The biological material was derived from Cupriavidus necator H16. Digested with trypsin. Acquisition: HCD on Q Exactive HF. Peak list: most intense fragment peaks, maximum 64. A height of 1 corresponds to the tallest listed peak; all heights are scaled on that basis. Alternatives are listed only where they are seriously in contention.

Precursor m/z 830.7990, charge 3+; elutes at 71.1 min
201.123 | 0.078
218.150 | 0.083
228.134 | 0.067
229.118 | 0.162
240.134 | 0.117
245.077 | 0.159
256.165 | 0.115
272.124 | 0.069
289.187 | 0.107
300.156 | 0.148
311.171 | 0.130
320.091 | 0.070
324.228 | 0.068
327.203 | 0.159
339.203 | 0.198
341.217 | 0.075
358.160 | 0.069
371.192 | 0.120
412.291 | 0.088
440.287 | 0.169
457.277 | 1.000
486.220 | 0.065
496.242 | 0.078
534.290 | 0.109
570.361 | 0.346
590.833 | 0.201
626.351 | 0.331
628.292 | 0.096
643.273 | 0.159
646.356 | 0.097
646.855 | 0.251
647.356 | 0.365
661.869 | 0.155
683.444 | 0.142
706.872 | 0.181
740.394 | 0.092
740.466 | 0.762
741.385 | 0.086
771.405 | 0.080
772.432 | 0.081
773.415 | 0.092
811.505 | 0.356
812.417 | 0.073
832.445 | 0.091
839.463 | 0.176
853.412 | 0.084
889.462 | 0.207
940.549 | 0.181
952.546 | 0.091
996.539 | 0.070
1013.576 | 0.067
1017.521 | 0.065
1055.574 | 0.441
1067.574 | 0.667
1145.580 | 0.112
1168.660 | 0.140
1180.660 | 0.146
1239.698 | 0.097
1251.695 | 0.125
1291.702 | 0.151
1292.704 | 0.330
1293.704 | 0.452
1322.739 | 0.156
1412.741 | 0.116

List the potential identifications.
VGVAIGDQVLDLAALDEAGLLPAAAK
Chance of being right: 99%
Not ruled out: none in contention

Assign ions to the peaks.
201.123  y(2)-NH3
218.150  y(2)
228.134  QV internal
229.118  LD internal
240.134  PAA internal
245.077  DE internal
256.165  b(3)
289.187  y(3)
300.156  DLA internal
311.171  PAAA internal
324.228  LLP internal
327.203  b(4)
341.217  QVL internal
358.160  LDE internal
371.192  DLAA internal
412.291  a(5)
440.287  b(5)
457.277  y(5)
570.361  y(6)
647.356  y(14)-NH3²⁺
683.444  y(7)
740.394  b(8)
740.466  y(8)
811.505  y(9)
839.463  b(9)
940.549  y(10)
952.546  b(10)
1055.574  y(11)
1067.574  b(11)
1168.660  y(12)
1180.660  b(12)
1239.698  y(13)
1251.695  b(13)
1293.704  y(14)-NH3
1322.739  b(14)

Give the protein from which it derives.
fumarylacetoacetase (fahA, Q0K0L9), residues 38 to 63.

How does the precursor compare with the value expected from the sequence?
The calculated value is m/z 830.7986, and the resulting error is +0.4 ppm.

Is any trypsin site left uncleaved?
Count: 0.

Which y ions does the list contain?
y2, y3, y5, y6, y7, y8, y9, y10, y11, y12 and y13.